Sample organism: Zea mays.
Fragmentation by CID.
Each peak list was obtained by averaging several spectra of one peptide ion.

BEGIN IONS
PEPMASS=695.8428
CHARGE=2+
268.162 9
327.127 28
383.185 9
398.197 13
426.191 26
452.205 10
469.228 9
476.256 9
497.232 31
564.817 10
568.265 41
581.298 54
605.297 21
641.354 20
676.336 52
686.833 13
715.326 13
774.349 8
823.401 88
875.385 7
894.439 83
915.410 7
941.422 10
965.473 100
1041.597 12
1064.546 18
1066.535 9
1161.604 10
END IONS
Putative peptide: GGDPVAAFAELMGR
Assignment confidence: high
Other contenders: none found
Backbone bonds with an ion: 8 of 13; Stretches of unproven order: G1-D3, L11-R14
Peak identities: y9 (965.473), y7 (823.401), y8 (894.439), y11++ (581.298), y6 (676.336), b7 (568.265), b6 (497.232), b4 (327.127), b5 (426.191), y5 (605.297), y10 (1064.546), a5 (398.197), b8 (715.326), parent-H2O++ (686.833), y11 (1161.604), internal PVA (268.162), y4 (476.256), a6 (469.228), internal DPVA (383.185), b10 (915.410)